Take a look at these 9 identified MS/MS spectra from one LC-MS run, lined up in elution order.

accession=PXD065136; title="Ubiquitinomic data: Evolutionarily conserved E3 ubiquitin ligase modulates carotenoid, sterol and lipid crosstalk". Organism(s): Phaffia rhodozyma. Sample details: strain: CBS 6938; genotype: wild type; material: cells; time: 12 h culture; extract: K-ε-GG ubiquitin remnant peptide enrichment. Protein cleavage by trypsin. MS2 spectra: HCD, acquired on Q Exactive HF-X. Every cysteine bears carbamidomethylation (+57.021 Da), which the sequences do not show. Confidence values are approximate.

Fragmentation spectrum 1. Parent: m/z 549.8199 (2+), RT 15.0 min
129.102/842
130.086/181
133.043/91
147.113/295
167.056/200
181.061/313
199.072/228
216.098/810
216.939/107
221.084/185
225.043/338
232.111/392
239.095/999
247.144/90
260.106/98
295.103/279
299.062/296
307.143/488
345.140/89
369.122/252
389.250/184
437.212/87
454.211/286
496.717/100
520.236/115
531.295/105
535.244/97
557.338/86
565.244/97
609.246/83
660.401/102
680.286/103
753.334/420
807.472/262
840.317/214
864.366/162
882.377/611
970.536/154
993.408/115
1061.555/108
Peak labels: 147.113 -> y1 +K | 389.250 -> y2 +K[+114.0429] | 660.401 -> y5 +ATV | 807.472 -> y6 +F | 970.536 -> y7 +Y | 129.102 -> y1-H2O | 130.086 -> y1-NH3
ID: KYFATVK[+114.0429]K 90%
Chemical formula: C52H83N13O13
Matched intensity: 20%
Protein match: alpha-1,3-glucan synthase (A0A0F7SQK3)
Position in protein: 1830-1837
Organism: Phaffia rhodozyma
Observed mass: 1097.625 Da

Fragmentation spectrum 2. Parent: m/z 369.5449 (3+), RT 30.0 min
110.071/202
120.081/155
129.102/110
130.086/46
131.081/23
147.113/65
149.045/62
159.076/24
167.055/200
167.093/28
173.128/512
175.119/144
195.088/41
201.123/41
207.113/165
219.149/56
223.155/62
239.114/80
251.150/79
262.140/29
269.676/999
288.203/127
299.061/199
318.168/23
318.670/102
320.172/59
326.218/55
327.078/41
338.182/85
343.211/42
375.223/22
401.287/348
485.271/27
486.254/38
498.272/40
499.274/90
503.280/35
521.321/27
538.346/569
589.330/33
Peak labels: 147.113 -> y1 +K | 589.330 -> b6 | 129.102 -> y1-H2O | 130.086 -> y1-NH3 | 219.149 -> a2 | 120.081 -> Imm-F
ID: FVSALAEK[+114.0429]K 90%
Chemical formula: C50H83N13O15
Matched intensity: 9%
Protein match: 60s ribosomal protein l28 (A0A0F7SY71)
Position in protein: 128-136
Organism: Phaffia rhodozyma
Observed mass: 1105.613 Da

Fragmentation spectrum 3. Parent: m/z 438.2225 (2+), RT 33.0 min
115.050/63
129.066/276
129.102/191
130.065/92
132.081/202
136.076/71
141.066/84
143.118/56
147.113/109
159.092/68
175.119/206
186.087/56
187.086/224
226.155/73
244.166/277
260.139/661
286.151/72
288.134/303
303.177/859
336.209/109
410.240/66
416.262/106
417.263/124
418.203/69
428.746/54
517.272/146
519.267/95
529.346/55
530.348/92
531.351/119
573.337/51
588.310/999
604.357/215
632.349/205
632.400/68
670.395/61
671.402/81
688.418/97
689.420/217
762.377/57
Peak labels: 175.119 -> y1 +R | 303.177 -> y2 +Q | 418.203 -> y3 +D | 517.272 -> y4 +V | 588.310 -> y5 +A | 288.134 -> b2 +TW | 286.151 -> y2-NH3 | 260.139 -> a2 | 159.092 -> Imm-W
ID: TWAVDQR 99%
Chemical formula: C38H58N12O12
Matched intensity: 48%
Protein match: Predicted 3'-5' exonuclease (A0A0F7ST55)
Position in protein: 296-302
Organism: Phaffia rhodozyma
Observed mass: 874.430 Da

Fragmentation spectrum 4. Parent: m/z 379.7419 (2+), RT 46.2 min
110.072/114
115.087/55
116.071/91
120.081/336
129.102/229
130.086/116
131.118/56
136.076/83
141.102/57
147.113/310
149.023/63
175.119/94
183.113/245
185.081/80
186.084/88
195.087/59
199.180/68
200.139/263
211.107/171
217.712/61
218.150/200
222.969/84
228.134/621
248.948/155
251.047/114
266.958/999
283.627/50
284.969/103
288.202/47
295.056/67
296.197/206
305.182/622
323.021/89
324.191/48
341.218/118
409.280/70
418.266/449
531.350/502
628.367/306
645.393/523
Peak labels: 147.113 -> y1 +K | 218.150 -> y2 +A | 305.182 -> y3 +S | 418.266 -> y4 +L | 531.350 -> y5 +I | 645.393 -> y6 +N | 228.134 -> b2 +LN | 341.218 -> b3 +I | 129.102 -> y1-H2O | 130.086 -> y1-NH3 | 628.367 -> y6-NH3 | 211.107 -> b2-NH3 | 324.191 -> b3-NH3 | 200.139 -> a2
ID: LNILSAK 99%
Chemical formula: C34H63N9O10
Matched intensity: 56%
Protein match: Uncharacterized conserved protein, contains PCI domain (A0A0F7SXS7)
Position in protein: 66-72
Organism: Phaffia rhodozyma
Observed mass: 757.469 Da

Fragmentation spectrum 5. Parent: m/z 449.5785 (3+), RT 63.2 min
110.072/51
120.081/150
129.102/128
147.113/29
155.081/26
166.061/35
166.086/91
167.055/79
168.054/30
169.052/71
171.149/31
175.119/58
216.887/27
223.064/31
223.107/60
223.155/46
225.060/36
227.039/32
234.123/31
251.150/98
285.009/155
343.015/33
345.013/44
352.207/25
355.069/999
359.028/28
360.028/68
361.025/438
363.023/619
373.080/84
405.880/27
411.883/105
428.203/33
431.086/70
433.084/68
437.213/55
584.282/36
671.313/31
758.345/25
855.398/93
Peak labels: 175.119 -> y1 +R | 437.213 -> y3 +FD | 584.282 -> y4 +F | 671.313 -> y5 +S | 758.345 -> y6 +S | 855.398 -> y7 +P | 428.203 -> y7++ | 411.883 -> y10+++ +HLK | 251.150 -> b2 +LH | 223.155 -> a2 | 110.072 -> Imm-H | 120.081 -> Imm-F
ID: LHLKPSSFFDR 99%
Chemical formula: C63H95N17O16
Matched intensity: 19%
Protein match: Amine oxidase (A0A0F7SMR5)
Position in protein: 681-691
Organism: Phaffia rhodozyma
Observed mass: 1345.714 Da

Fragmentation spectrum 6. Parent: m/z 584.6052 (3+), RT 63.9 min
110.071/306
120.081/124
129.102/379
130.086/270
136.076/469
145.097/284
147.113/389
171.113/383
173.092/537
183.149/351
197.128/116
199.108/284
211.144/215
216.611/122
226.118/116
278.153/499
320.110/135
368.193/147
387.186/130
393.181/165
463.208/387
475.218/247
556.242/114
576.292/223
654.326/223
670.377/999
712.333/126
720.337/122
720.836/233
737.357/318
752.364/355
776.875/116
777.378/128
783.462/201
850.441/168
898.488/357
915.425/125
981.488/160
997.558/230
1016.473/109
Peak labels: 463.208 -> y4 | 576.292 -> y5 +I | 981.488 -> y7 +YK[+114.0429] | 120.081 -> Imm-F | 136.076 -> Imm-Y
ID: VNCSFYYK[+114.0429]IGACR 90%
Chemical formula: C76H114N22O22S2
Matched intensity: 13%
Protein match: Rna-binding domain-containing protein (A0A0F7SKQ7)
Position in protein: 98-110
Organism: Phaffia rhodozyma
Observed mass: 1750.794 Da
Probable second peptide in the scan: TPLSAAGHTYPVYDMK, 3+, precursor 584.29. Ions: 147.113 -> y1 | 199.108 -> b2 | 278.153 -> y2 | 393.181 -> y3 | 556.242 -> y4 | 752.364 -> y6 | 915.425 -> y7 | 1016.473 -> y8

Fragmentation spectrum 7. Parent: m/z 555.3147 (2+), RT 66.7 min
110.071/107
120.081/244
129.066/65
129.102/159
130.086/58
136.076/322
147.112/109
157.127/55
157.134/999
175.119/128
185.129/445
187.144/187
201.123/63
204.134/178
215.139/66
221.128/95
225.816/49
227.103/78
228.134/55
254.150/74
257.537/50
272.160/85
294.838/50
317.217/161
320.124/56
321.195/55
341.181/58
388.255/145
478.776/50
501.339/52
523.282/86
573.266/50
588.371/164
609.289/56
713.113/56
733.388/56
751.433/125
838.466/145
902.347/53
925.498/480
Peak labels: 147.112 -> y1 +K | 204.134 -> y2 +G | 317.217 -> y3 +L | 388.255 -> y4 +A | 501.339 -> y5 +L | 588.371 -> y6 +S | 751.433 -> y7 +Y | 838.466 -> y8 +S | 925.498 -> y9 +S | 185.129 -> b2 +AL | 272.160 -> b3 +S | 609.289 -> b6 +SYS | 129.102 -> y1-H2O | 130.086 -> y1-NH3 | 254.150 -> b3-H2O | 341.181 -> b4-H2O | 157.134 -> a2 | 201.123 -> internal LS | 136.076 -> Imm-Y
ID: ALSSYSLALGK 99%
Chemical formula: C50H84N12O16
Matched intensity: 70%
Protein match: BAR domain-containing family (A0A0F7SNC3)
Position in protein: 160-170
Organism: Phaffia rhodozyma
Observed mass: 1108.615 Da

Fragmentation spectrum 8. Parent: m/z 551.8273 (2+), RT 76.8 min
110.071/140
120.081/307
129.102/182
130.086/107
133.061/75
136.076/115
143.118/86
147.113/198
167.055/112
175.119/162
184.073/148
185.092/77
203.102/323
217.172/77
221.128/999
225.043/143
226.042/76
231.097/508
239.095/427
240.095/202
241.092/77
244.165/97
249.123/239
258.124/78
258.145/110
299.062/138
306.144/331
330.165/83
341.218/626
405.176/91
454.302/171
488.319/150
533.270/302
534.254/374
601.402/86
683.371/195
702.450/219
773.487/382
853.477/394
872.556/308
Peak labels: 175.119 -> y1 +R | 488.319 -> y4 +SIL | 601.402 -> y5 +L | 702.450 -> y6 +T | 773.487 -> y7 +A | 872.556 -> y8 +V | 231.097 -> b2 +TE | 330.165 -> b3 +V | 203.102 -> a2
ID: TEVATLSILR 99%
Chemical formula: C48H87N13O16
Matched intensity: 25%
Protein match: Sec63-domain-containing protein (A0A0F7SMR1)
Position in protein: 329-338
Organism: Phaffia rhodozyma
Observed mass: 1101.640 Da

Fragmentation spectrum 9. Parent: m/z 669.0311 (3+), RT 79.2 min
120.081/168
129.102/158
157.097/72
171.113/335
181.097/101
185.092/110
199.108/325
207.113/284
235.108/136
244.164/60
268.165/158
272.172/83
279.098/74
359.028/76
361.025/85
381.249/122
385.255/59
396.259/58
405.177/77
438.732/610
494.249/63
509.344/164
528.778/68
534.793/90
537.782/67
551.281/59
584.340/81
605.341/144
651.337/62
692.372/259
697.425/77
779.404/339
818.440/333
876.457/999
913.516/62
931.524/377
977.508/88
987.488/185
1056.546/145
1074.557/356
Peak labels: 272.172 -> y2 +PR | 385.255 -> y3 +L | 605.341 -> y5 +GY | 692.372 -> y6 +S | 779.404 -> y7 +S | 876.457 -> y8 +P | 438.732 -> y8++ | 977.508 -> y9 +T | 1074.557 -> y10 +P | 537.782 -> y10++ | 235.108 -> b2 +SF | 551.281 -> b5 +STK | 818.440 -> b8 +PVA | 931.524 -> b9 +I | 1056.546 -> y10-H2O | 528.778 -> y10-H2O++ | 405.177 -> b4-H2O | 913.516 -> b9-H2O | 207.113 -> a2 | 157.097 -> internal PS-CO | 171.113 -> internal VA | 181.097 -> internal PT-H2O | 185.092 -> internal PS | 199.108 -> internal PT | 268.165 -> internal PVA | 381.249 -> internal PVAI | 396.259 -> internal KPVA | 120.081 -> Imm-F
ID: SFSTKPVAIPTPSSGYLPR 99%
Chemical formula: C92H145N23O27
Matched intensity: 84%
Protein match: Zinc finger, C2H2 (A0A0F7SRF9)
Position in protein: 58-76
Organism: Phaffia rhodozyma
Observed mass: 2004.071 Da